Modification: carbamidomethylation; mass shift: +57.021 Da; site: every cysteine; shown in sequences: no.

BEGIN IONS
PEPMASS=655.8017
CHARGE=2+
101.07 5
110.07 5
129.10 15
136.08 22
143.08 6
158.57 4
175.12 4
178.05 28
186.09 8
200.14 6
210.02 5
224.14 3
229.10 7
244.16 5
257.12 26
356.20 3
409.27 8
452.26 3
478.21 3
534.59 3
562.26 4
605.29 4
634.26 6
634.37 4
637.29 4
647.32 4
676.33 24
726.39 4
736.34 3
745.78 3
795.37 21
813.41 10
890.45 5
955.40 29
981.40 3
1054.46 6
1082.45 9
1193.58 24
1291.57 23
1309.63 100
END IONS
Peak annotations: {"136.08": "Imm-Y", "175.12": "y1", "186.09": "b2", "257.12": "b3", "356.20": "b4", "478.21": "y7^2", "795.37": "y6", "955.40": "y7", "1054.46": "y8"}
First choice: NAAVCPYCSLR (0.99)
Monoisotopic mass: 1309.5907 Da
Precursor error: -1.4 ppm
Share of listed intensity explained: 27%
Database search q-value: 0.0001
From protein: Zinc finger and BTB domain-containing protein 21 (ZBTB21, Q9ULJ3)
Location: 746-756
Organism: Homo sapiens
Neutral mass: 1309.589 Da
Residues the ladder does not order: N1-A2, P6-L10

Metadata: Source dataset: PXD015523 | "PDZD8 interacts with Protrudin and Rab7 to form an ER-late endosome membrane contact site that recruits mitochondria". This sample is of Homo sapiens origin. Experimental condition: strain: HCT116; material: cells; treatment: DSP crosslinking; extract: immunoprecipitation, on-bead tryptic digest. The proteins underwent trypsin digestion. Run on Q Exactive Plus. Fragment m/z values are singly charged equivalents where a charge could be assigned, and as recorded otherwise.